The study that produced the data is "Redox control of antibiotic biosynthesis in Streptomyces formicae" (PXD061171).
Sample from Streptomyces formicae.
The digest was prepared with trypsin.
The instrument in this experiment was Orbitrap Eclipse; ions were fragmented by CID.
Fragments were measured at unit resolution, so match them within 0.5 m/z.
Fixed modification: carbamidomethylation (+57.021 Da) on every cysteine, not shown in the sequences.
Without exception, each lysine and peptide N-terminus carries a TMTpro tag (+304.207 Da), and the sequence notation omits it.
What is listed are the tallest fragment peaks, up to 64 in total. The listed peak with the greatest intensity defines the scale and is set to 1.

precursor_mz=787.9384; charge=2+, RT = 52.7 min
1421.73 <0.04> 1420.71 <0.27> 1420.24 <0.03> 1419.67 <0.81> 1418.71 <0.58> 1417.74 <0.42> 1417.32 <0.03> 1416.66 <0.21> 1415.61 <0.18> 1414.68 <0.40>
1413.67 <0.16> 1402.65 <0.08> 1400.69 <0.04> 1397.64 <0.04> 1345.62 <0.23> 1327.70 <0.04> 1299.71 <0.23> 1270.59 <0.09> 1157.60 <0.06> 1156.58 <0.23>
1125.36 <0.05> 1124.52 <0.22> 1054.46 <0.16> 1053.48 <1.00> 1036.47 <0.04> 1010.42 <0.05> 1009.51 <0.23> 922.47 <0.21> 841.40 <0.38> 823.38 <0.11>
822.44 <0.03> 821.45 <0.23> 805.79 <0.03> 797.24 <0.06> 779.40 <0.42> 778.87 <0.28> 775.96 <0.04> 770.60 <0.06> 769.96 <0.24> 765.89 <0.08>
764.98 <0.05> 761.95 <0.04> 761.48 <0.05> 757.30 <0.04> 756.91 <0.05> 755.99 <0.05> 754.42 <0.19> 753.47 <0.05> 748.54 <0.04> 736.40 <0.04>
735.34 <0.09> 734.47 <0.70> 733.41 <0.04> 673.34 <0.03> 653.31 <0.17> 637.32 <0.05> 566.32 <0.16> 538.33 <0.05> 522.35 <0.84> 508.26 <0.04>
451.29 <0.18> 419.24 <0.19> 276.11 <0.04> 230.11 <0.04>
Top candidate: NFSTSPDAK
Match confidence: 99%
Other candidates: none found
Share of listed intensity explained: 52%
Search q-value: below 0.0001
Observed mass: 1573.862 Da
Peak annotations: 419.24 is b1, 451.29 is y1, 522.35 is y2, 538.33 is a2, 566.32 is b2, 637.32 is y3, 653.31 is b3, 734.47 is y4, 735.34 is y4 13C, 754.42 is b4, 778.87 is parent-H2O++, 821.45 is y5, 822.44 is y5 13C, 823.38 is b5-H2O, 841.40 is b5, 922.47 is y6, 1009.51 is y7, 1010.42 is y7 13C, 1036.47 is b7-NH3, 1053.48 is b7, 1054.46 is b7 13C, 1124.52 is b8, 1125.36 is b8 13C, 1156.58 is y8, 1157.60 is y8 13C